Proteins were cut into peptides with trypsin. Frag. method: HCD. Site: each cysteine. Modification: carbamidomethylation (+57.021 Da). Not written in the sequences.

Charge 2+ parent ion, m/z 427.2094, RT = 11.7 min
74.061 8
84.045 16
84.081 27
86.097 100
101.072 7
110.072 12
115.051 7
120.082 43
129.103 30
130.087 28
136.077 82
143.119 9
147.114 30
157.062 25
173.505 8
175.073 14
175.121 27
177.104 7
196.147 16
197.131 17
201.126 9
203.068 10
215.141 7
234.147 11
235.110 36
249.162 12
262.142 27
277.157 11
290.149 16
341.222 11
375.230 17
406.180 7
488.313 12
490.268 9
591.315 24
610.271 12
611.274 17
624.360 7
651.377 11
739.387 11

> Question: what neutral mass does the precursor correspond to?
That works out to 852.404 Da: (m/z − 1.00728) × 2.

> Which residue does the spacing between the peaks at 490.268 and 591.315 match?
Observed difference: 101.047. Matching residue: threonine (T). Residue mass: 101.048.

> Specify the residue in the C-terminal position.
Arginine (R).

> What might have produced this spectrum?
DFTDVTR - almost certain

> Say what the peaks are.
ion	m/z
imm(F)	120.082
a2	235.110
y1	175.121
y5	591.315
y3	375.230
y4	490.268
imm(T)	74.061

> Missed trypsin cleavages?
The peptide contains none.

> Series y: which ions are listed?
y1, y3, y4 and y5.

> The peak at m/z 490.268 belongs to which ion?
Assignment for m/z 490.268: y4, i.e. the last 4 residues (DVTR), charge 1+.

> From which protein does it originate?
PMA1 stabilization in the Golgi protein 1 (PSG1, P36081), residues 346 to 352.